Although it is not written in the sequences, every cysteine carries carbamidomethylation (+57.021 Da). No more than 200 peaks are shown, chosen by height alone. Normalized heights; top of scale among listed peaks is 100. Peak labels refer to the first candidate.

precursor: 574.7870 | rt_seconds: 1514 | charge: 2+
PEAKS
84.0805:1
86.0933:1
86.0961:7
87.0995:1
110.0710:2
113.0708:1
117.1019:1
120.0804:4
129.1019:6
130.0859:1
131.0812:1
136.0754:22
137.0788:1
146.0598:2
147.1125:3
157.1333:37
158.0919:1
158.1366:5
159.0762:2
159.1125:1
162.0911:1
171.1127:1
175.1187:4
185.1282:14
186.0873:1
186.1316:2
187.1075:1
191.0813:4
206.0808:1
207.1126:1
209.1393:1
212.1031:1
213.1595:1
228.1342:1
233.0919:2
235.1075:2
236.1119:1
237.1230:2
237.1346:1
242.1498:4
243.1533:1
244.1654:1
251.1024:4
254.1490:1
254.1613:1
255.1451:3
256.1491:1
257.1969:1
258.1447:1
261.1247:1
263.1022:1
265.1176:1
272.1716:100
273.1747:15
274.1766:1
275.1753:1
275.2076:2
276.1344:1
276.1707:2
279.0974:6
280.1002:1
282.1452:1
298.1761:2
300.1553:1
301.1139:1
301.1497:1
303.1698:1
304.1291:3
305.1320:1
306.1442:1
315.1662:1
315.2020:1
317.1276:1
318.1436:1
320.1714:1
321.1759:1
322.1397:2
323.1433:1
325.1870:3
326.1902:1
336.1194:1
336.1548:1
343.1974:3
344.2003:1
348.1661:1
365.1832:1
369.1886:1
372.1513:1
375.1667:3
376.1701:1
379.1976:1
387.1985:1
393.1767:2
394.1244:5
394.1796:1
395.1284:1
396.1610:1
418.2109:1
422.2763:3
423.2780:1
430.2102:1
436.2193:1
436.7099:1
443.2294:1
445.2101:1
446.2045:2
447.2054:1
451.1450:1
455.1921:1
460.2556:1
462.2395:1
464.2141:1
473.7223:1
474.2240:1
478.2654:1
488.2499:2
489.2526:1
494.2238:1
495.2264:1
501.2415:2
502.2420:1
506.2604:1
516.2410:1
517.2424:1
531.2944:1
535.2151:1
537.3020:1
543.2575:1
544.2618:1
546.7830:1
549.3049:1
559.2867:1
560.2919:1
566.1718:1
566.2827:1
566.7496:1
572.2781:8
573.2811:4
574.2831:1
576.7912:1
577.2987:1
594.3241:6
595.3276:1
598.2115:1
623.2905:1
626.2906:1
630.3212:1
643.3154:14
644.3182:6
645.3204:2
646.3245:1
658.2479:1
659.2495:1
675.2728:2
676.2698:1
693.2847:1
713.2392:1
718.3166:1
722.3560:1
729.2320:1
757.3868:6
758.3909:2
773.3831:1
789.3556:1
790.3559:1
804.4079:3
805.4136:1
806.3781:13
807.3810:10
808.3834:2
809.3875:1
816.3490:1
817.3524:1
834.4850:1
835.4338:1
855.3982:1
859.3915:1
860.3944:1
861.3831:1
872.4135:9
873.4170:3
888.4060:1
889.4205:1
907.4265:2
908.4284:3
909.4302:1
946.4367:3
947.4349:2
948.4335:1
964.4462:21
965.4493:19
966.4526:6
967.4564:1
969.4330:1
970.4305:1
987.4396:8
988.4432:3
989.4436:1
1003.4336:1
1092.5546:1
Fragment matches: 175.1187 (y1), 272.1716 (y2), 387.1985 (y3), 501.2415 (y4), 572.2781 (y5), 643.3154 (y6), 806.3781 (y7), 907.4265 (y8), 964.4462 (y9), 185.1282 (b2), 242.1498 (b3), 343.1974 (b4), 506.2604 (b5), 158.0919 (y1-NH3), 254.1613 (y2-H2O), 255.1451 (y2-NH3), 369.1886 (y3-H2O), 626.2906 (y6-NH3), 789.3556 (y7-NH3), 889.4205 (y8-H2O), 445.2101 (y8-H2O 2+), 946.4367 (y9-H2O), 473.7223 (y9-H2O 2+), 325.1870 (b4-H2O), 488.2499 (b5-H2O), 559.2867 (b6-H2O), 630.3212 (b7-H2O), 859.3915 (b9-H2O), 157.1333 (a2), 315.2020 (a4), 478.2654 (a5), 131.0812 (int(GT-CO)), 159.0762 (int(GT)), 171.1127 (int(IG)), 186.0873 (int(AN)), 207.1126 (int(YA-CO)), 235.1075 (int(YA)), 237.1230 (int(TY-CO)), 265.1176 (int(TY)), 301.1139 (int(AND)), 304.1291 (int(GTY-H2O)), 306.1442 (int(YAA)), 318.1436 (int(TYA-H2O)), 322.1397 (int(GTY)), 336.1548 (int(TYA)), 372.1513 (int(AAND)), 393.1767 (int(GTYA)), 86.0961 (L/I immonium), 136.0754 (Y immonium), 87.0995 (L/I immonium M+1), 137.0788 (Y immonium M+1), 158.1366 (a2 M+1), 186.1316 (b2 M+1), 236.1119 (int(YA) M+1), 243.1533 (b3 M+1), 256.1491 (y2-NH3 M+1), 273.1747 (y2 M+1), 274.1766 (y2 M+2), 305.1320 (int(GTY-H2O) M+1), 323.1433 (int(GTY) M+1), 326.1902 (b4-H2O M+1), 344.2003 (b4 M+1), 394.1796 (int(GTYA) M+1), 474.2240 (y9-H2O 2+ M+1), 489.2526 (b5-H2O M+1), 502.2420 (y4 M+1), 560.2919 (b6-H2O M+1), 573.2811 (y5 M+1), 574.2831 (y5 M+2), 644.3182 (y6 M+1), 645.3204 (y6 M+2), 646.3245 (y6 M+3), 790.3559 (y7-NH3 M+1), 807.3810 (y7 M+1), 808.3834 (y7 M+2), 809.3875 (y7 M+3), 860.3944 (b9-H2O M+1), 908.4284 (y8 M+1), 909.4302 (y8 M+2), 947.4349 (y9-H2O M+1), 948.4335 (y9-H2O M+2), 965.4493 (y9 M+1), 966.4526 (y9 M+2), 967.4564 (y9 M+3)
Suggested sequence: AIGTYAANDPR
Confidence: near certain, 99%
Close rivals: none in contention
Modifications: none | Molecular formula: C49H77N15O17 | Calculated mass: 1147.5622 Da | Explained intensity: 71% | Bond coverage: 9 of 10 | Precursor neutral mass: 1147.559 Da | Cleavage: one end was not made by the enzyme | Stretches of unproven order: A1-I2

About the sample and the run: Sample origin: Prevotella intermedia ATCC 25611 = DSM 20706. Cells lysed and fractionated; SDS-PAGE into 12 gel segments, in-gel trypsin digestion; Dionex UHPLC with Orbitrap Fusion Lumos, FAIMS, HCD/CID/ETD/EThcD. Peptides were generated by digestion with trypsin. Note that the instrument was Orbitrap Fusion Lumos.